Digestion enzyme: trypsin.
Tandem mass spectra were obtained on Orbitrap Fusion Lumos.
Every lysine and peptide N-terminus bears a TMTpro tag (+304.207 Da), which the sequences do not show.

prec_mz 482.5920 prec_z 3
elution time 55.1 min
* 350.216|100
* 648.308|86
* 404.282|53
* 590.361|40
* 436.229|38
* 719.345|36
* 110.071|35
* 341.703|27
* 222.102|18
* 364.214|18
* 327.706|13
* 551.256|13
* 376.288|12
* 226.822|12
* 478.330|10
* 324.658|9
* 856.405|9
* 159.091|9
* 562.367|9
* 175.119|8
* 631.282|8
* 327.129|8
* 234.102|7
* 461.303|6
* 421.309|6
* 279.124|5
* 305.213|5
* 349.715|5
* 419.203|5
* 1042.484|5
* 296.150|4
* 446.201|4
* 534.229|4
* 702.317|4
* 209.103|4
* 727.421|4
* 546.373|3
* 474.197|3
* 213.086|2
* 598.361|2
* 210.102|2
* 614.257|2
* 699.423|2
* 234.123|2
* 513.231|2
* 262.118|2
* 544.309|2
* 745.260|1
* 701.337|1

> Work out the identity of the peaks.
y1 +R at 175.12 | y3 +NF at 436.23 | y4 +D at 551.26 | y5 +P at 648.31 | y5^2 at 324.66 | y6 +A at 719.35 | y7 +H at 856.41 | y8 +W at 1042.48 | b1 +V at 404.28 | b2 +W at 590.36 | b3 +H at 727.42 | b3^2 at 364.21 | y3-NH3 at 419.20 | y3-NH3^2 at 210.10 | y4-NH3 at 534.23 | y5-NH3 at 631.28 | y6-H2O at 701.34 | y6-NH3 at 702.32 | y8-NH3^2 at 513.23 | a1 at 376.29 | a2 at 562.37 | a3 at 699.42 | int(HA) at 209.10 | int(PD) at 213.09 | int(NF-CO) at 234.12 | int(NF) at 262.12 | int(PDN) at 327.13 | int(PDNF) at 474.20 | imm. H at 110.07 | imm. W at 159.09 | tag ion at 305.21

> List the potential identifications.
1) VWHAPDNFR (prob. 0.99)

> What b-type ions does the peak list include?
b1, b2 and b3.

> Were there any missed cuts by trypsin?
No missed cleavages.

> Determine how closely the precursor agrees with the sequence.
Expected m/z 482.5918; deviation +0.4 ppm.